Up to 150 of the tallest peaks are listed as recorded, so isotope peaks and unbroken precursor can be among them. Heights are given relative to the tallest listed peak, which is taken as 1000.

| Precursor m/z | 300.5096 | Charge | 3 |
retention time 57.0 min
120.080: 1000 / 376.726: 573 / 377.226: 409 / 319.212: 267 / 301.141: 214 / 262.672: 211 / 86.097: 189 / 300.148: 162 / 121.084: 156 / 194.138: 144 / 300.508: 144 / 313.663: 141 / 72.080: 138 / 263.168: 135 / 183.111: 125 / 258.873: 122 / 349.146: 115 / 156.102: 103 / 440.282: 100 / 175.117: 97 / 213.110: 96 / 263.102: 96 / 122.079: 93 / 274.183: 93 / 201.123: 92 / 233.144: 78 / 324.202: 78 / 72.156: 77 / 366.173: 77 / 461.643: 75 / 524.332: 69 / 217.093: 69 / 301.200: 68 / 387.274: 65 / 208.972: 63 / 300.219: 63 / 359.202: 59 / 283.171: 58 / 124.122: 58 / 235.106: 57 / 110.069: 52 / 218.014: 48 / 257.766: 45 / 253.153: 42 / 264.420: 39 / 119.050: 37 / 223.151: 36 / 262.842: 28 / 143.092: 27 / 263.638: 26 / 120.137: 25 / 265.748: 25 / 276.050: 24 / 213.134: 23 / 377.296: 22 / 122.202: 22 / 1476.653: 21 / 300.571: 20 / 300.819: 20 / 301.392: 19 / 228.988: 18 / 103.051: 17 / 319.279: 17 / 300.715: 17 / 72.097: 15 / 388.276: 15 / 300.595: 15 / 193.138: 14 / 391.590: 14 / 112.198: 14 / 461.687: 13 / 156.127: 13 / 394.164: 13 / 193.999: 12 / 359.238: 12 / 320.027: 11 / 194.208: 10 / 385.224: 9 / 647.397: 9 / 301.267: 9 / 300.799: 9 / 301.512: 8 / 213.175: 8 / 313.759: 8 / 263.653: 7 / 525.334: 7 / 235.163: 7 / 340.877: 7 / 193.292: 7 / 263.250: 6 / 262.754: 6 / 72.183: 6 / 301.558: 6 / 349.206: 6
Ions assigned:
immonium V: 72.080
immonium L/I: 86.097
immonium H: 110.069
immonium F: 120.080
immonium F isotope: 121.084
y1+: 175.117
y3++: 194.138
a2+: 235.106
y4++: 262.672
b2+: 263.102
y2+: 274.183
prec+++: 300.508
b5++: 313.663
y5++: 319.212
y6++: 376.726
y6++ isotope: 377.226
y3+: 387.274
y3+ isotope: 388.276
y4+: 524.332
y4+ isotope: 525.334
Best hit: FDLHLVR
ID confidence: 0.99
Modified residues: none
Molecular formula: C42H66N12O10
Calculated monoisotopic mass: 898.5025 Da
Error: +5.0 ppm
Share of listed intensity explained: 56%
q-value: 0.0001
Protein: Conditioned medium-induced protein 4 (HFX_0223, I3R154)

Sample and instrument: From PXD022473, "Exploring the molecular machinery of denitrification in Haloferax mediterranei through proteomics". The sample material stems from Haloferax mediterranei ATCC 33500. The sample: strain: R-4 (ATCC 33500); material: membrane fraction (detergent micelles); genotype: wild type; treatment: anaerobic with 50 mM nitrate (denitrifying); time: 6 days anaerobic incubation; medium: 20% salt water with 0.5% yeast extract; extract: Triton X-100 solubilised membrane proteins; method: reversed-phase peptide LC, positive ESI QTOF, Auto MS/MS. Proteins were cut into peptides with trypsin. Fragmentation: CID.